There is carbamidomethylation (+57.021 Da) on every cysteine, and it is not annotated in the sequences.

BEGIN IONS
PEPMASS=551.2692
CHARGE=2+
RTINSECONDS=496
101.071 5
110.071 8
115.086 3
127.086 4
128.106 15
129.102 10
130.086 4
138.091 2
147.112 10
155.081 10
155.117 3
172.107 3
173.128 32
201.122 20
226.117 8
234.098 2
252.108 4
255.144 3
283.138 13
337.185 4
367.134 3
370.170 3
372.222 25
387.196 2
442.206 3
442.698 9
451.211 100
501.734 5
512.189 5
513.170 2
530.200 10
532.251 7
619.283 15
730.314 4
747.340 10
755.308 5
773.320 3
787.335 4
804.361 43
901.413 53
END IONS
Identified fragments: 147.112 [y1 +K]; 372.222 [y3 +PQ]; 532.251 [y4 +C]; 619.283 [y5 +S]; 747.340 [y6 +Q]; 804.361 [y7 +G]; 901.413 [y8 +P]; 451.211 [y8²⁺]; 501.734 [y9²⁺ +T]; 201.122 [b2 +VT]; 730.314 [b7]; 129.102 [y1-H2O]; 130.086 [y1-NH3]; 787.335 [y7-NH3]; 442.206 [y8-H2O²⁺]; 442.698 [y8-NH3²⁺]; 337.185 [b4-H2O]; 173.128 [a2]; 127.086 [int(PG-CO)]; 155.081 [int(PG)]; 226.117 [int(PQ)]; 283.138 [int(PGQ)]; 370.170 [int(PGQS)]; 530.200 [int(PGQSC)]; 101.071 [imm. Q]
Plausible peptides:
#1 VTPGQSCPQK [very high]
Modified residues: only the fixed ones | Molecular formula: C45H76N14O16S | Monoisotopic mass: 1100.5284 Da | Mass error: -4.2 ppm | Backbone bonds with an ion: 8 of 9 | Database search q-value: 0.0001 | Source protein: Fructose-bisphosphate aldolase (LOC116288771, A0A6P8H7K2) | Neutral mass: 1100.524 Da | Termini: one end was not made by the enzyme

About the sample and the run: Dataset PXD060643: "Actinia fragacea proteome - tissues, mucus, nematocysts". The sample derives from Actinia fragacea. Sample details: extract: SDT buffer protein extract, trypsin digest. The digest was prepared with trypsin. MS/MS on Q Exactive HF, fragmentation by HCD.